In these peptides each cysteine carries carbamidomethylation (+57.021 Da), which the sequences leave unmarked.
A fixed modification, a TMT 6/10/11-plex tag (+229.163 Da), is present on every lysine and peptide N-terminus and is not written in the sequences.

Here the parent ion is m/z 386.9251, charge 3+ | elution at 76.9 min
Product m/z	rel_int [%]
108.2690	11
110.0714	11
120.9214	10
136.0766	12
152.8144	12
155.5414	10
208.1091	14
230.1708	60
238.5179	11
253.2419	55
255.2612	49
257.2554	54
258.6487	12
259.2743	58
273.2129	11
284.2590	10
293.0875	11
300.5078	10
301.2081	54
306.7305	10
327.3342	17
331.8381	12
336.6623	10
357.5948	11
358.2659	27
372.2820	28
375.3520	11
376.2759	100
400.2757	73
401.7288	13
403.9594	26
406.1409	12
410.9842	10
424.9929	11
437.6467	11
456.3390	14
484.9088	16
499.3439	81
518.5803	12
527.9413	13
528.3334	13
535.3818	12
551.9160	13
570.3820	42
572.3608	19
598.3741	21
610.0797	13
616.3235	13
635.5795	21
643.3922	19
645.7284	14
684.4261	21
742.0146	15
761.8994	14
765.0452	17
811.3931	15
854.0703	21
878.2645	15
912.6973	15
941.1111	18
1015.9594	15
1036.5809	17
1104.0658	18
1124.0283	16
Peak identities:
ion	m/z
y(1)+	376.2759
b(1)+	301.2081
b(2)+	400.2757
b(3)+	499.3439
b(4)+	570.3820
b(5)+	684.4261
y(1)-H2O+	358.2659
y(3)-NH3+	572.3608
y(4)-NH3+	643.3922
a(1)+	273.2129
a(2)+	372.2820
cleaved tag	230.1708
Top hit: AVVANVK
Confidence: secure
Mods: only the fixed ones | Elemental formula: C47[13C]8H97N11[15N]2O13 | Theoretical neutral mass: 1157.7538 Da | Precursor error: -0.3 ppm | Matched intensity: 38% | Protein: Enolase-phosphatase E1 (MGAL_10B007810, A0A8B6D901) | Taxon: Mytilus galloprovincialis | Precursor neutral mass: 1157.753 Da | Residues whose order the peaks leave open: none

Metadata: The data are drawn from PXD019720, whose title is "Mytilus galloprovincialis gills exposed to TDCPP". The sample originates from Mytilus galloprovincialis. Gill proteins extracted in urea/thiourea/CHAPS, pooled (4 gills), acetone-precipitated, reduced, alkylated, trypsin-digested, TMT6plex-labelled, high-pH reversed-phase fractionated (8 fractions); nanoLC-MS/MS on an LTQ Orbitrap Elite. Sample details: run type: fraction series; material: gills; mixed conditions: control, solvent control (acetone) and TDCPP 10 µg/L at 7 and 28 days; extract: high pH reversed-phase peptide fraction; fraction: fraction 6. The protease here was trypsin. The mass spectrometer was LTQ Orbitrap Elite.